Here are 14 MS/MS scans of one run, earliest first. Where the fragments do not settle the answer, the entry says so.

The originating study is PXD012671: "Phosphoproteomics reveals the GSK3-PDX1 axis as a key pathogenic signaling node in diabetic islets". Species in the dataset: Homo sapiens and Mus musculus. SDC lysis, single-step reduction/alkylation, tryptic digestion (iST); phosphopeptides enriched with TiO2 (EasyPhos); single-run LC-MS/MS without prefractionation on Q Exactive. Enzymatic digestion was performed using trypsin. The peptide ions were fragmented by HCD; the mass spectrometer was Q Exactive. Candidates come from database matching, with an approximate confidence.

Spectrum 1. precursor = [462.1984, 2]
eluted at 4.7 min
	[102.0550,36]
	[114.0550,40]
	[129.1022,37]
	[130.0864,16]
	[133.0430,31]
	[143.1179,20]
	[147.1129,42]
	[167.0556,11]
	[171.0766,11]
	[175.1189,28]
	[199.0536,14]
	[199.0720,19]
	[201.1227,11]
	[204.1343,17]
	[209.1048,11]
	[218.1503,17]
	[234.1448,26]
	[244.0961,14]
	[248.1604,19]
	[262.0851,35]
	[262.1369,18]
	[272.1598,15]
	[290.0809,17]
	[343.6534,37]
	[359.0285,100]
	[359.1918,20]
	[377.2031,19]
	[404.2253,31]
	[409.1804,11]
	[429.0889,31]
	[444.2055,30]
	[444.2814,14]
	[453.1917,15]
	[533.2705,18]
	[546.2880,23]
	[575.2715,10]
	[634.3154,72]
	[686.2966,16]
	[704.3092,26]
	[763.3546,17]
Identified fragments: 147.11: y1; 234.14: y2; 546.29: y5; 129.10: y1-H2O; 130.09: y1-NH3; 133.04: a1; 453.19: precursor-NH3++; 102.06: immonium E
Sequence: C(+57.02)SEPQSSK picked at isotope +1
Confidence in the match: low
Runners-up: -
Measured neutral mass: 922.382 Da (M+1 peak)

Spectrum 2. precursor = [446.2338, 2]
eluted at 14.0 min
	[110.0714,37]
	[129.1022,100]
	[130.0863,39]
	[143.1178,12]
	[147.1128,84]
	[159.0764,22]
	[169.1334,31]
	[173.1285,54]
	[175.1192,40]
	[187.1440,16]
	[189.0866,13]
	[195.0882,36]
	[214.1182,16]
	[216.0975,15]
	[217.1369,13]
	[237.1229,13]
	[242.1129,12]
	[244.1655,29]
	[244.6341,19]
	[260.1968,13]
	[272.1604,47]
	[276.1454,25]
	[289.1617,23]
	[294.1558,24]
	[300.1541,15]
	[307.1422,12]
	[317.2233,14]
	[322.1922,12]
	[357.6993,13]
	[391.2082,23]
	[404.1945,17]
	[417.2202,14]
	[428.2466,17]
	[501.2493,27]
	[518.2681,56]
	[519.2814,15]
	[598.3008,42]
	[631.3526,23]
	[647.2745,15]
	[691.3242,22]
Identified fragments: 147.11: y1; 307.14: y2; 404.19: y3; 501.25: y4; 598.30: y5; 195.09: b2; 294.16: b3; 391.21: b4; 244.63: b5++; 129.10: y1-H2O; 130.09: y1-NH3; 276.15: b3-H2O; 110.07: immonium H
Sequence: HGVPPPC(+57.02)K
Confidence in the match: high
Runners-up: -
Bonds covered: 6 of 7
Measured neutral mass: 890.453 Da
Order taken from the database: H1-G2

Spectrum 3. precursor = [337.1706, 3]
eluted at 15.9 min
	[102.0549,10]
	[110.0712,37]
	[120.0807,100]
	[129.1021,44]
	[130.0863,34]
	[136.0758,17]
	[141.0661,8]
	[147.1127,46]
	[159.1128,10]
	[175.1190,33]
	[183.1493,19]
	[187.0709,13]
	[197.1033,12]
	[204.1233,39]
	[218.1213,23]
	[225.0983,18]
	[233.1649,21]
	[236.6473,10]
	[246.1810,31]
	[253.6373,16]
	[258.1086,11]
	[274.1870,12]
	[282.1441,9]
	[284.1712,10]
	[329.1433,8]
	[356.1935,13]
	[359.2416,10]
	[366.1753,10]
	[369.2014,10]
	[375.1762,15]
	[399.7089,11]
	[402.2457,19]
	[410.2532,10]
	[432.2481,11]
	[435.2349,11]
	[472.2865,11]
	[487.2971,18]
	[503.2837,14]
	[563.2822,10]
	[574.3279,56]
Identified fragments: 175.12: y1; 369.20: y2; 253.64: y3++; 563.28: y4; 282.14: y4++; 375.18: y6++; 366.18: y6-H2O++; 233.16: a2; 102.05: immonium E; 110.07: immonium H; 120.08: immonium F
Sequence: FLGEGHH(+57.02)R
Confidence in the match: moderate
Runners-up: -
Measured neutral mass: 1008.490 Da

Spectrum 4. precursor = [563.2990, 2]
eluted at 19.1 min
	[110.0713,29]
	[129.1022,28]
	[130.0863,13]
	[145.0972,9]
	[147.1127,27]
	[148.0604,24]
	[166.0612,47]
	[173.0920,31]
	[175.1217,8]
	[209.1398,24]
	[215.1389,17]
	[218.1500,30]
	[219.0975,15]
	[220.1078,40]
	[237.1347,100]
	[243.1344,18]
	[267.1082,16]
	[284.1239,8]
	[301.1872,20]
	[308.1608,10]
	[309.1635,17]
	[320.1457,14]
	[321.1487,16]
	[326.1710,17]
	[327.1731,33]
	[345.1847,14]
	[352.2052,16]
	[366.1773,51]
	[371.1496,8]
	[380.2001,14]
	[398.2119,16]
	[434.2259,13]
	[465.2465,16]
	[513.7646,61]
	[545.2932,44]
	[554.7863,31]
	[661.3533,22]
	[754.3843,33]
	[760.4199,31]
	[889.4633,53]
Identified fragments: 147.11: y1; 661.35: y5; 760.42: y6; 889.46: y7; 237.13: b2; 366.18: b3; 465.25: b4; 129.10: y1-H2O; 130.09: y1-NH3; 209.14: a2; 554.79: precursor-NH3++; 110.07: immonium H
Sequence: HVEVEKQQ(+0.98)K
Confidence in the match: low
Runners-up: VHEVEKQQ(+0.98)K (very low); HVEVEKQ(+0.98)QK (very low)
Measured neutral mass: 1124.583 Da

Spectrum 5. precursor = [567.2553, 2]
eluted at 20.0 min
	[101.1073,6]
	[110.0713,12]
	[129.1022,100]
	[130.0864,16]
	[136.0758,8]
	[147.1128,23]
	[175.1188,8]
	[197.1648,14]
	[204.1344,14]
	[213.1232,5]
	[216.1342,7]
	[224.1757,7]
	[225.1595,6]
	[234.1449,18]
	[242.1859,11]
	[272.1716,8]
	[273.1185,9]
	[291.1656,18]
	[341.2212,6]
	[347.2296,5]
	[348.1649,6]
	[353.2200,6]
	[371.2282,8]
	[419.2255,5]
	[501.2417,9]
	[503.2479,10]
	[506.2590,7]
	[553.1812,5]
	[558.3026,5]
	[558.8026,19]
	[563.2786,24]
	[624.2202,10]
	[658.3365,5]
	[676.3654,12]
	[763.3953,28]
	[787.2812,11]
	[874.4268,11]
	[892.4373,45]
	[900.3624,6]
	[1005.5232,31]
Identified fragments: 147.11: y1; 234.14: y2; 347.23: y3; 291.17: y5++; 553.18: b5; 624.22: b6; 787.28: b7; 900.36: b8; 129.10: y1-H2O; 130.09: y1-NH3; 216.13: y2-H2O; 101.11: immonium K; 110.07: immonium H; 136.08: immonium Y
Sequence: TD(-18.01)GC(+57.02)HAYLSK
Confidence in the match: moderate
Runners-up: T(-18.01)DGC(+57.02)HAYLSK (very low)
Positional isomers that this scan does not fully resolve.
Measured neutral mass: 1132.496 Da

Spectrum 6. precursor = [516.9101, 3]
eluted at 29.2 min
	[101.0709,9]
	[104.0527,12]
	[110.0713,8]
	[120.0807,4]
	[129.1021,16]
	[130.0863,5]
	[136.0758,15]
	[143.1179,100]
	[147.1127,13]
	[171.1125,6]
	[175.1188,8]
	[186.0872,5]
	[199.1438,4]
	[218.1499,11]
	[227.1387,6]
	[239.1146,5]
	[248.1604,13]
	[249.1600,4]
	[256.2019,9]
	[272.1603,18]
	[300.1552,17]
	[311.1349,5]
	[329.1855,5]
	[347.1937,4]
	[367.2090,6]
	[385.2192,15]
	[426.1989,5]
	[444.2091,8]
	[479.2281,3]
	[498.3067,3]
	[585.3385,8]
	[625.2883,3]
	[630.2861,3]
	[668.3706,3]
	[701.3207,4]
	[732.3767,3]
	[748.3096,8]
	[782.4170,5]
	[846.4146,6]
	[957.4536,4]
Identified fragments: 147.11: y1; 248.16: y2; 385.22: y3; 498.31: y4; 585.34: y5; 732.38: y6; 846.41: y7; 625.29: y11++; 171.11: b1; 300.16: b2; 444.21: b4; 129.10: y1-H2O; 130.09: y1-NH3; 367.21: y3-H2O; 668.37: y6-CH4SO; 782.42: y7-CH4SO; 957.45: y8-NH3; 479.23: y8-NH3++; 426.20: b4-H2O; 143.12: a1; 272.16: a2; 239.11: internal-HT; 101.07: immonium Q; 104.05: immonium M; 110.07: immonium H
Sequence: (+57.02)-LESGMQNM(+15.99)SIHTK
Confidence in the match: high
Runners-up: -
Bonds covered: 10 of 12
Measured neutral mass: 1547.708 Da
Order taken from the database: S3-G4, M5-Q6

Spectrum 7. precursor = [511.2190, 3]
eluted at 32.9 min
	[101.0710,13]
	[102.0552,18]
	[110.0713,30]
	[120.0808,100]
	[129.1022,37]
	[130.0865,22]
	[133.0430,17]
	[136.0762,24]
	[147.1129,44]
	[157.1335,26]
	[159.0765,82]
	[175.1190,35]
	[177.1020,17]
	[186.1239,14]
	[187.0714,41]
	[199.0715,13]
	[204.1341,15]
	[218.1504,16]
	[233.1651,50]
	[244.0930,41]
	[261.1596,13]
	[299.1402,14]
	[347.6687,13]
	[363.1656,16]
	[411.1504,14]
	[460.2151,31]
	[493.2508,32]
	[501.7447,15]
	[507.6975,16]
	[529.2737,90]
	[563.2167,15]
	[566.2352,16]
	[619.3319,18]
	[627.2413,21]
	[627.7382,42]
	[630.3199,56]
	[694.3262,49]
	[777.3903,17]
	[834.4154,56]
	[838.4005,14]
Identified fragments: 175.12: y1; 460.22: y4; 299.14: y5++; 694.33: y6; 347.67: y6++; 507.70: y8++; 261.16: b2; 563.22: y9-H2O++; 627.24: y10-H2O++; 627.74: y10-NH3++; 233.17: a2; 101.07: immonium Q; 102.06: immonium E; 110.07: immonium H; 120.08: immonium F; 133.04: immonium C(cam)
Sequence: LFQEC(+57.02)C(+57.02)PHSTD(-18.01)R
Confidence in the match: low
Runners-up: LFQEC(+57.02)C(+57.02)PHST(-18.01)DR (very low); LFQEC(+57.02)C(+57.02)PHS(-18.01)TDR (very low)
Positional isomers that this scan does not fully resolve.
Measured neutral mass: 1530.635 Da

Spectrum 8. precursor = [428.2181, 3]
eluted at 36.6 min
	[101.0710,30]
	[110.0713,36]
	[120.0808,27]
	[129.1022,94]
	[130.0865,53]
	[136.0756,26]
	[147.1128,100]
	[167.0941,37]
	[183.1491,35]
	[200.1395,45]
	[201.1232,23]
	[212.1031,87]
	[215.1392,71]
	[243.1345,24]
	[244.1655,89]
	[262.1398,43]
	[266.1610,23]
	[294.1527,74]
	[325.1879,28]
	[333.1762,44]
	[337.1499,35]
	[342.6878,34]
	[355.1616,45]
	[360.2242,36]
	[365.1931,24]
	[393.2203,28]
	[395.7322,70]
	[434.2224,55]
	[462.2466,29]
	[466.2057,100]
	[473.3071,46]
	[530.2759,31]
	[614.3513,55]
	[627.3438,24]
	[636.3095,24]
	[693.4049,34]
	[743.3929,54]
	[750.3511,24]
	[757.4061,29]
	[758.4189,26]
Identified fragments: 147.11: y1; 262.14: y2; 333.18: y3; 167.09: y3++; 434.22: y4; 294.15: b2; 466.21: b4; 636.31: b6; 750.35: b7; 129.10: y1-H2O; 130.09: y1-NH3; 266.16: a2; 110.07: immonium H
Sequence: H(+57.02)VGDLGNVTADK
Confidence in the match: low
Runners-up: (+57.02)-HVGDLGNVTADK (very low)
Positional isomers that this scan does not fully resolve.
Measured neutral mass: 1281.632 Da

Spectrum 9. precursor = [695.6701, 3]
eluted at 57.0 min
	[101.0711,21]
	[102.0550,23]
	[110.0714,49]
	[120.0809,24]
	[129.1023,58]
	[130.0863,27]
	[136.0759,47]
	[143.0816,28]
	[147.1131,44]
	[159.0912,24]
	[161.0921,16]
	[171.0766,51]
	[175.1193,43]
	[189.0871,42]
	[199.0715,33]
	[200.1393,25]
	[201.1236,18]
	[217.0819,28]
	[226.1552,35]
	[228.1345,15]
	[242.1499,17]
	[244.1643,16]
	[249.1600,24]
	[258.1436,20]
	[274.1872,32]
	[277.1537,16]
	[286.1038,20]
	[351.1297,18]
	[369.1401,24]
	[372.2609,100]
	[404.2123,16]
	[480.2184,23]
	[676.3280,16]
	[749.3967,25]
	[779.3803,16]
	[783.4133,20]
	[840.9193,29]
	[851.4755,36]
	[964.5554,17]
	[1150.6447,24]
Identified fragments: 147.11: y1; 372.26: y3; 851.48: y7; 964.56: y8; 1150.64: y9; 783.41: y13++; 840.92: y14++; 217.08: b2; 129.10: y1-H2O; 130.09: y1-NH3; 199.07: b2-H2O; 286.10: b3-H2O; 102.06: a1; 189.09: a2; 226.16: internal-PK; 480.22: internal-GLH(+57.02)D; 110.07: immonium H; 159.09: immonium W
Sequence: ESSTDDSNVWIGLH(+57.02)DPKK
Confidence in the match: very low
Runners-up: -
Measured neutral mass: 2083.988 Da

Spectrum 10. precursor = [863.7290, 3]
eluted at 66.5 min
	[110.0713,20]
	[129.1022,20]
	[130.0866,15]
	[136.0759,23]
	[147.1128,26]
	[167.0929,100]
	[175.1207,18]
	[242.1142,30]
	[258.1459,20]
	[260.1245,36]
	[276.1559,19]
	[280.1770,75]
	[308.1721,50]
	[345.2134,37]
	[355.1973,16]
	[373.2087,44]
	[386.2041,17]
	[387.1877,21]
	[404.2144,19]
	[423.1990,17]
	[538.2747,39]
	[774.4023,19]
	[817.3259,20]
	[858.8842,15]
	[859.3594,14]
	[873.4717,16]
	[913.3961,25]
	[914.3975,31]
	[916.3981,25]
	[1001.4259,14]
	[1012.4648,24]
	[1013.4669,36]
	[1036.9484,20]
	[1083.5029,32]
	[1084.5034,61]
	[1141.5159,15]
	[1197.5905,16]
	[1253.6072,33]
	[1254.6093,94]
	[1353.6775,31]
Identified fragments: 147.11: y1; 276.16: y2; 404.21: y3; 774.40: y7; 873.47: y8; 1141.52: y19++; 308.17: b2; 423.20: b3; 817.33: b6; 916.40: b7; 1001.43: b16++; 1036.95: b17++; 129.10: y1-H2O; 130.09: y1-NH3; 258.15: y2-H2O; 386.20: y3-H2O; 387.19: y3-NH3; 167.09: a1; 280.18: a2; 110.07: immonium H; 136.08: immonium Y
Sequence: H(+57.02)IDC(+57.02)AYVYQNEHEVGEAIQEK
Confidence in the match: low
Runners-up: (+57.02)-HIDC(+57.02)AYVYQNEHEVGEAIQEK (very low)
Positional isomers that this scan does not fully resolve.
Measured neutral mass: 2588.165 Da

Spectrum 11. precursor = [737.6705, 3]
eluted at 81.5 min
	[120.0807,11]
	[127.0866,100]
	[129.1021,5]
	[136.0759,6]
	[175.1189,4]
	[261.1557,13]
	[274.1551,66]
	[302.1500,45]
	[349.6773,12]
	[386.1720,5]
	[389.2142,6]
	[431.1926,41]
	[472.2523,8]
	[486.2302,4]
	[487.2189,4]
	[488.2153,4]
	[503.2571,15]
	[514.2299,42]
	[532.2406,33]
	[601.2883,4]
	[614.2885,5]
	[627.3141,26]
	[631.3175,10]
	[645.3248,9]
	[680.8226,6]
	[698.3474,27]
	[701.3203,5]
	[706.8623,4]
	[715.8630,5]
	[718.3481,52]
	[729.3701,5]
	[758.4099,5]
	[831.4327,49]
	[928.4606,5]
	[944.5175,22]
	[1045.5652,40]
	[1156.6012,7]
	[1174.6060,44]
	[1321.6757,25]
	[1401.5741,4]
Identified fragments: none
Sequence: unassigned
Measured neutral mass: 2209.990 Da

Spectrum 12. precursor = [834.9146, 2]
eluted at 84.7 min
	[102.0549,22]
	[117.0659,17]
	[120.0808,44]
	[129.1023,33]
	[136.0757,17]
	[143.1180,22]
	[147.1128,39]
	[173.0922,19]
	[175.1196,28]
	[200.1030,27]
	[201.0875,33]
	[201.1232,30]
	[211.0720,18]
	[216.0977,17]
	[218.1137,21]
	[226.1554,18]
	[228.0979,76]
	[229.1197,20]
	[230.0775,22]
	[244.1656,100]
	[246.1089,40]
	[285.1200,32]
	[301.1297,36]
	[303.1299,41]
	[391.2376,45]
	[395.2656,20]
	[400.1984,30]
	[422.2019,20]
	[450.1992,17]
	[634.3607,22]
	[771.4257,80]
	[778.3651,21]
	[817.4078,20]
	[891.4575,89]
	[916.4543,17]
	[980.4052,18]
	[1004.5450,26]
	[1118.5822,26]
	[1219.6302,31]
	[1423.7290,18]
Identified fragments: 147.11: y1; 244.17: y2; 391.24: y3; 634.36: y6; 891.46: y9; 1004.55: y10; 1118.58: y11; 1219.63: y12; 1423.73: y14; 246.11: b2; 303.13: b3; 450.20: b4; 778.37: b7; 129.10: y1-H2O; 226.16: y2-H2O; 817.41: y8-NH3; 228.10: b2-H2O; 285.12: b3-H2O; 117.07: a1; 218.11: a2; 422.20: a4; 173.09: internal-AE-CO; 201.09: internal-AE; 216.10: internal-TN; 102.05: immonium E; 120.08: immonium F
Sequence: (+57.02)-STGFTNLGAEGSVFPK
Confidence in the match: moderate
Runners-up: -
Measured neutral mass: 1667.815 Da

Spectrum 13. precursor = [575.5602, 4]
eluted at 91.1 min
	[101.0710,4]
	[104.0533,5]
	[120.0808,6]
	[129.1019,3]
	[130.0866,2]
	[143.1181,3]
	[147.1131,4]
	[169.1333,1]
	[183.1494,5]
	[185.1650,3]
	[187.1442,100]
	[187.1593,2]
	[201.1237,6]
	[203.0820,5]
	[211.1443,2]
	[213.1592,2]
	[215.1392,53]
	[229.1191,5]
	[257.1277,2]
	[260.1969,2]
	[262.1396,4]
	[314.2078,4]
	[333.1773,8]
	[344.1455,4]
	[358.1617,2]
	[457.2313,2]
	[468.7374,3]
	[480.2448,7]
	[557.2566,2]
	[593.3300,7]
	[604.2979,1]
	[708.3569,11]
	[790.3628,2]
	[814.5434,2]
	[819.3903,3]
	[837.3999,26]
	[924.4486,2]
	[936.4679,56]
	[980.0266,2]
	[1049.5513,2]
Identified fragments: 147.11: y1; 260.20: y2; 187.14: y3++; 814.54: y7; 129.10: y1-H2O; 130.09: y1-NH3; 101.07: immonium Q; 104.05: immonium M
Sequence: MPLATSTD(-18.01)HGHNLQTVQLLIK
Confidence in the match: very low
Runners-up: MPLATST(-18.01)DHGHNLQTVQLLIK (very low); MPLAT(-18.01)STDHGHNLQTVQLLIK (very low); MPLATS(-18.01)TDHGHNLQTVQLLIK (very low)
Positional isomers that this scan does not fully resolve.
Measured neutral mass: 2298.212 Da

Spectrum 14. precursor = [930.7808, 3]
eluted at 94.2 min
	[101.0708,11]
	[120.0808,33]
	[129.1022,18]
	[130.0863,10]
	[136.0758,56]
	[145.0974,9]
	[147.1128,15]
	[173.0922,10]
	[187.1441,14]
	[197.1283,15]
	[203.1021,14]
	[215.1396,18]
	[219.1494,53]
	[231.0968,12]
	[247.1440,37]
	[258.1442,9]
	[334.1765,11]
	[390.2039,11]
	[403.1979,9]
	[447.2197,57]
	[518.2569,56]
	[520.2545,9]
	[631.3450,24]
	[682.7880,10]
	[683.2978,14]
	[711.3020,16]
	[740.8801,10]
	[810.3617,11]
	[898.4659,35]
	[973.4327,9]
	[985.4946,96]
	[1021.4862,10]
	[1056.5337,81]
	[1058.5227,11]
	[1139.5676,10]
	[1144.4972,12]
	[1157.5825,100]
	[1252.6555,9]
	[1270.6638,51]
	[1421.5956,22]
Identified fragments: 147.11: y1; 447.22: y4; 518.26: y5; 631.35: y6; 898.47: y9; 985.49: y10; 1056.53: y11; 1157.58: y12; 1270.66: y13; 247.14: b2; 334.18: b3; 810.36: b9; 973.43: b10; 1144.50: b13; 1421.60: b16; 129.10: y1-H2O; 130.09: y1-NH3; 258.14: y2-H2O; 520.25: y11-NH3++; 1139.57: y12-H2O; 1252.66: y13-H2O; 403.20: b4-H2O; 219.15: a2; 145.10: internal-TA-CO; 173.09: internal-TA; 187.14: internal-LT-CO; 197.13: internal-LT-H2O; 215.14: internal-LT; 120.08: immonium F; 136.08: immonium Y
Sequence: FVSSSSSGAYGGGYGGVLTASD(-18.01)GLLAGNEK
Confidence in the match: high
Runners-up: -
Bonds covered: 15 of 29
Measured neutral mass: 2789.321 Da
Order taken from the database: F1-V2, S4-A9, Y14-G16, D22-L24, G27-E29